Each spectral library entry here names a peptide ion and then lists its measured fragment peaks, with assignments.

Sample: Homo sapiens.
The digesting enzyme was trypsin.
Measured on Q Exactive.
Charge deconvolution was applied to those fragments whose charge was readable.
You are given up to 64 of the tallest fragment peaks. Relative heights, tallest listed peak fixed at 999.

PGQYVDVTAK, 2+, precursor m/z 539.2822
```text
(141.10 : 48)
(147.11 : 196) (y1)
(155.08 : 147) (b2)
(157.13 : 97)
(158.09 : 45)
(166.05 : 42)
(173.13 : 219)
(175.12 : 316)
(183.11 : 45)
(185.13 : 73)
(186.09 : 70)
(197.13 : 44)
(201.12 : 253) (y2-NH3)
(209.14 : 95)
(218.15 : 97) (y2)
(229.12 : 118)
(233.13 : 45)
(235.12 : 109)
(237.13 : 115)
(244.16 : 39)
(249.16 : 339)
(255.14 : 86) (a3)
(272.17 : 138)
(283.14 : 273) (b3)
(290.15 : 85)
(299.06 : 77)
(301.06 : 92)
(319.20 : 150) (y3)
(338.18 : 724)
(361.19 : 50)
(380.21 : 46)
(418.27 : 94) (y4)
(446.20 : 101) (b4)
(458.22 : 201)
(481.20 : 182)
(518.26 : 94)
(530.77 : 133) (p-NH3++)
(533.29 : 134) (y5)
(578.26 : 81)
(582.25 : 114)
(590.32 : 61)
(632.36 : 194) (y6)
(645.35 : 68)
(660.29 : 85) (b6)
(674.34 : 123)
(676.85 : 220)
(681.32 : 642)
(704.34 : 106)
(708.85 : 164)
(757.41 : 113)
(758.41 : 132)
(779.35 : 96)
(785.36 : 104)
(787.39 : 44)
(795.42 : 430) (y7)
(803.37 : 350)
(805.39 : 154)
(810.36 : 133)
(818.37 : 999)
(880.41 : 116)
(923.48 : 94) (y8)
(936.42 : 45)
(980.50 : 474) (y9)
(1077.56 : 568) (p)
```
Confidence in the match: 0.99

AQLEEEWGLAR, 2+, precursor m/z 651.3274
```text
(147.11 : 156)
(171.11 : 142)
(175.12 : 252) (y1)
(183.08 : 230) (b2-NH3)
(187.14 : 258)
(197.13 : 101)
(199.18 : 56)
(200.10 : 558) (b2)
(201.12 : 109)
(215.14 : 197)
(216.10 : 44)
(227.10 : 48)
(227.17 : 52)
(228.13 : 199)
(243.13 : 127)
(251.10 : 385)
(258.14 : 50)
(270.18 : 64)
(279.10 : 359)
(285.16 : 82)
(287.21 : 75)
(294.18 : 46)
(313.19 : 46) (b3)
(350.13 : 214)
(352.66 : 44)
(373.21 : 820)
(398.24 : 192)
(416.26 : 139) (y4)
(432.23 : 102)
(488.23 : 95)
(497.31 : 76)
(566.26 : 44)
(567.26 : 141)
(589.28 : 108)
(590.29 : 215)
(602.34 : 200) (y5)
(672.35 : 44)
(702.37 : 129)
(703.34 : 190)
(704.38 : 173)
(705.32 : 48)
(731.38 : 176) (y6)
(745.38 : 216)
(769.36 : 47)
(801.43 : 197)
(802.43 : 625)
(804.42 : 116)
(820.39 : 47)
(858.46 : 159)
(860.42 : 430) (y7)
(901.50 : 233)
(902.51 : 381)
(950.46 : 51)
(971.46 : 52) (y8-H2O)
(989.47 : 582) (y8)
(1007.48 : 80)
(1011.55 : 114)
(1012.54 : 149)
(1021.49 : 260)
(1030.56 : 189)
(1086.50 : 206)
(1102.55 : 999) (y9)
(1186.64 : 44)
(1213.58 : 46) (y10-NH3)
```
Confidence in the match: 0.99

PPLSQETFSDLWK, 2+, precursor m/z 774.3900
```text
(147.11 : 72) (y1)
(159.09 : 142) (immonium W)
(173.13 : 19)
(183.15 : 31)
(201.12 : 23)
(207.11 : 10)
(233.16 : 31)
(235.11 : 22)
(248.16 : 11)
(288.17 : 20)
(308.19 : 28) (b3)
(330.18 : 47)
(333.19 : 95) (y2)
(348.19 : 32)
(395.23 : 10) (b4)
(446.28 : 42) (y3)
(489.30 : 20)
(618.34 : 26)
(624.34 : 22)
(652.33 : 23) (b6)
(731.43 : 22)
(753.38 : 12) (b7)
(845.48 : 22)
(896.45 : 21) (y7)
(959.51 : 48)
(984.51 : 13)
(1025.49 : 20) (y8)
(1088.56 : 89)
(1089.54 : 12)
(1102.50 : 217) (b10)
(1188.58 : 11)
(1201.63 : 60)
(1215.58 : 90) (b11)
(1240.58 : 59) (y10)
(1348.68 : 20)
(1353.66 : 34) (y11)
(1373.66 : 10) (a12)
(1401.65 : 16) (b12)
(1435.73 : 13)
(1450.70 : 13)
(1450.72 : 111) (y12)
(1529.77 : 36)
(1547.77 : 999) (p)
```
Confidence in the match: 0.99

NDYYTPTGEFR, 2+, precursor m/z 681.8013
```text
(183.15 : 151)
(230.08 : 353) (b2)
(245.08 : 80)
(281.37 : 90)
(286.15 : 88)
(322.19 : 121) (y2)
(326.17 : 144)
(391.86 : 108)
(393.14 : 544) (b3)
(425.00 : 109)
(476.00 : 107)
(548.25 : 120)
(602.29 : 114)
(696.36 : 112)
(706.35 : 999) (y6)
(807.39 : 659) (y7)
(970.46 : 579) (y8)
(971.44 : 121)
(992.41 : 124)
(993.44 : 131)
(1060.50 : 124)
(1105.53 : 193)
(1117.06 : 138)
```
Confidence in the match: 0.99

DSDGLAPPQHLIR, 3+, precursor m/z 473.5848
```text
(141.10 : 49) (int(AP-CO))
(143.12 : 36) (int(GL-CO))
(147.11 : 14)
(156.08 : 20)
(157.06 : 29)
(167.08 : 24)
(169.10 : 25) (int(AP))
(171.11 : 31) (int(GL))
(175.07 : 108) (a2)
(175.12 : 96) (y1)
(185.05 : 50) (b2-H2O)
(185.16 : 13)
(186.09 : 11)
(201.12 : 67)
(203.07 : 48) (b2)
(215.14 : 28)
(226.12 : 10) (int(PQ))
(229.12 : 10)
(233.10 : 10)
(242.15 : 11) (int(GLA))
(249.12 : 142)
(258.14 : 11)
(277.12 : 82)
(286.14 : 52) (int(DGL))
(288.20 : 25) (y2)
(300.08 : 28) (b3-H2O)
(322.19 : 36)
(357.10 : 15) (b4-H2O)
(375.11 : 23) (b4)
(401.29 : 23) (y3)
(410.12 : 10)
(432.25 : 30)
(442.19 : 11)
(450.21 : 27)
(453.23 : 379)
(460.29 : 44)
(538.35 : 52) (y4)
(564.26 : 28)
(579.32 : 11)
(582.27 : 227)
(630.38 : 13)
(666.40 : 42) (y5)
(688.39 : 38)
(706.18 : 12)
(717.41 : 37)
(724.18 : 22)
(729.34 : 50)
(743.46 : 36)
(746.43 : 16) (y6-NH3)
(763.45 : 462) (y6)
(837.23 : 34)
(860.51 : 999) (y7)
(931.55 : 133) (y8)
```
Confidence in the match: 0.99

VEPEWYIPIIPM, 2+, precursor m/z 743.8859
```text
(183.15 : 33)
(197.13 : 14)
(199.18 : 35)
(201.09 : 90)
(201.12 : 36) (a2)
(211.14 : 148)
(227.10 : 83)
(227.17 : 58)
(229.12 : 20) (b2)
(247.11 : 999) (y2)
(284.20 : 15)
(299.06 : 22)
(306.64 : 14)
(314.17 : 94)
(324.23 : 109) (int(IPI))
(350.15 : 27)
(360.19 : 60) (y3)
(365.25 : 19)
(409.24 : 18)
(413.18 : 84) (int(PEW))
(417.03 : 15)
(427.25 : 58)
(434.26 : 21)
(461.25 : 32)
(463.24 : 15)
(524.21 : 32)
(525.20 : 17)
(535.30 : 23)
(548.25 : 25)
(560.77 : 18)
(566.28 : 32)
(570.32 : 16) (y5)
(574.33 : 22)
(576.24 : 149) (int(PEWY))
(597.37 : 17)
(641.29 : 28) (b5)
(648.39 : 31)
(661.33 : 40)
(687.28 : 19)
(689.33 : 145) (int(PEWYI))
(705.28 : 27)
(728.85 : 20)
(747.45 : 30)
(786.38 : 19) (int(PEWYIP))
(788.40 : 28)
(798.36 : 54)
(804.35 : 81) (b6)
(809.38 : 24)
(818.37 : 25)
(834.47 : 52)
(848.51 : 175)
(899.46 : 31)
(911.45 : 24)
(917.44 : 109) (b7)
(933.54 : 25)
(947.58 : 135)
(948.56 : 34)
(958.54 : 21)
(1060.66 : 155)
(1069.51 : 18)
(1119.52 : 21)
(1133.77 : 22)
(1139.55 : 18)
(1173.75 : 38)
```
Confidence in the match: 0.99